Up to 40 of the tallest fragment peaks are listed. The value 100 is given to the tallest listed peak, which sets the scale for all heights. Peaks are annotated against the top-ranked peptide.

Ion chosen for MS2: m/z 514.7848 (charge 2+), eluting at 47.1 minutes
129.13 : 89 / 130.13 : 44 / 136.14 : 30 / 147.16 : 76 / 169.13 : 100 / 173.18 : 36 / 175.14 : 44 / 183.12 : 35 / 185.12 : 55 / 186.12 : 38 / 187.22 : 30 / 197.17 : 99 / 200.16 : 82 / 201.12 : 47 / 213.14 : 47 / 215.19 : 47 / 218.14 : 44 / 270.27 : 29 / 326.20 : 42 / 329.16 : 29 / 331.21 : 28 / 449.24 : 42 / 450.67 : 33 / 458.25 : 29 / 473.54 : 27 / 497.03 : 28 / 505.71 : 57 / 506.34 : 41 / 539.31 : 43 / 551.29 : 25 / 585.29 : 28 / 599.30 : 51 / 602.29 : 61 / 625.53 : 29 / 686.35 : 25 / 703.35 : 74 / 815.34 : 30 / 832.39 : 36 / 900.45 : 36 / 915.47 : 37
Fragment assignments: no assignments
Matches: not identified
Precursor neutral mass: 1027.555 Da

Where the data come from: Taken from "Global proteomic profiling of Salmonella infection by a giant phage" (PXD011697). The biological source of the sample is Salmonella phage SPN3US. Experimental condition: material: cells; medium: M9CA medium with glucose. Proteins were digested with trypsin. Instrument: Orbitrap Fusion Lumos. Fragment m/z values are accurate only to about 0.5.